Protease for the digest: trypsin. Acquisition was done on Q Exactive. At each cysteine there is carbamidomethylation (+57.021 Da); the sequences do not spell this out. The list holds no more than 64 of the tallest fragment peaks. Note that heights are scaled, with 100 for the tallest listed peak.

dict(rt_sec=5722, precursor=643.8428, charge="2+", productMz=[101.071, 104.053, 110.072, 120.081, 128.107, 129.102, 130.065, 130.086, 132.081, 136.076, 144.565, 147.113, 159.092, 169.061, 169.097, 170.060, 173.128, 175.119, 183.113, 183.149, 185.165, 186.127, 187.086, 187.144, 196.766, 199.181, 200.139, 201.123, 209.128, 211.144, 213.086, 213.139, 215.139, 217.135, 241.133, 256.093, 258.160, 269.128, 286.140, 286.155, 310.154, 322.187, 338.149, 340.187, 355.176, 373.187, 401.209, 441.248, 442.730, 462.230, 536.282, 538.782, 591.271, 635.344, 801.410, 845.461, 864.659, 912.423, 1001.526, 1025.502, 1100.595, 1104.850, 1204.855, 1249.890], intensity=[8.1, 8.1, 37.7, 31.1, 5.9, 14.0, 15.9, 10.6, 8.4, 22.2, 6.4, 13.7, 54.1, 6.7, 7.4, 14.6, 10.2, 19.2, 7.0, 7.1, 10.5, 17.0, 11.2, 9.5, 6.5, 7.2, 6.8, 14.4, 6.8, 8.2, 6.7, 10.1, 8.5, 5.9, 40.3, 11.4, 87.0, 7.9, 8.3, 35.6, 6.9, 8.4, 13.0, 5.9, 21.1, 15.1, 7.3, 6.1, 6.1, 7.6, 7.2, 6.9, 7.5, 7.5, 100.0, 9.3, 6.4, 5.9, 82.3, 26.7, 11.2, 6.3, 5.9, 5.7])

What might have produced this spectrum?
#1 WVSLPLEEASR: secure, 99%

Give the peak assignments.
175.119 = y1 +R; 462.230 = y4 +EAS; 591.271 = y5 +E; 801.410 = y7 +PL; 401.209 = y7++; 1001.526 = y9 +SL; 1100.595 = y10 +V; 286.155 = b2 +WV; 373.187 = b3 +S; 355.176 = b3-H2O; 258.160 = a2; 173.128 = int. SL-CO; 183.113 = int. SL-H2O; 183.149 = int. LP-CO; 201.123 = int. SL; 211.144 = int. LP; 340.187 = int. PLE; 159.092 = Imm-W

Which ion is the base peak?
The ion y7 accounts for m/z 801.410: the last 7 residues (PLEEASR), charge 1+.

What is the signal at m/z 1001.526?
m/z 1001.526 is labelled y9, which refers to the last 9 residues (SLPLEEASR), charge 1+.